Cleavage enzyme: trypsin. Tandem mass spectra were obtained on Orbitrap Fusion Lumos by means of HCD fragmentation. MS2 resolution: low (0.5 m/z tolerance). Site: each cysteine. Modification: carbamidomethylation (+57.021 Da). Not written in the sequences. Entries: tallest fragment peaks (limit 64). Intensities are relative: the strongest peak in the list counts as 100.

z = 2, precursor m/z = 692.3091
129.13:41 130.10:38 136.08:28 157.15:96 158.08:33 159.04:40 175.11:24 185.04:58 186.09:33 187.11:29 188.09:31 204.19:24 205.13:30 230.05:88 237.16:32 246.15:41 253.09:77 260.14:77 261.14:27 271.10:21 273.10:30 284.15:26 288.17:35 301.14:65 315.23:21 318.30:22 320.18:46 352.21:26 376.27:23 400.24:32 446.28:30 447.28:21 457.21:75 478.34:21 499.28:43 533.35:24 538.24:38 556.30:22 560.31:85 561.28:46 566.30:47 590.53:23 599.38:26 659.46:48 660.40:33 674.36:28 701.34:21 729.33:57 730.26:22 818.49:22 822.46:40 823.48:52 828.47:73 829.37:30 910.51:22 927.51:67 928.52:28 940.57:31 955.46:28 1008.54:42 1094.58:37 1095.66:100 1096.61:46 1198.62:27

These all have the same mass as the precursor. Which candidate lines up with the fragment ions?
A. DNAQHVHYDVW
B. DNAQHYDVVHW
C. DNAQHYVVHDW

Pick C, DNAQHYVVHDW. Matched b and y ions stand at 8 for A, 9 for B and 14 for C.

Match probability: 99%
Ion assignments: 205.13 y1 +W, 320.18 y2 +D, 457.21 y3 +H, 556.30 y4 +V, 818.49 y6 +YV, 955.46 y7 +H, 478.34 y7^2, 230.05 b2 +DN, 301.14 b3 +A, 566.30 b5 +QH, 729.33 b6 +Y, 828.47 b7 +V, 927.51 b8 +V, 590.53 b10^2 +HD, 284.15 b3-NH3, 910.51 b8-NH3, 273.10 a3, 701.34 a6, 136.08 imm. Y, 159.04 imm. W, 730.26 b6 iso1, 829.37 b7 iso1, 928.52 b8 iso1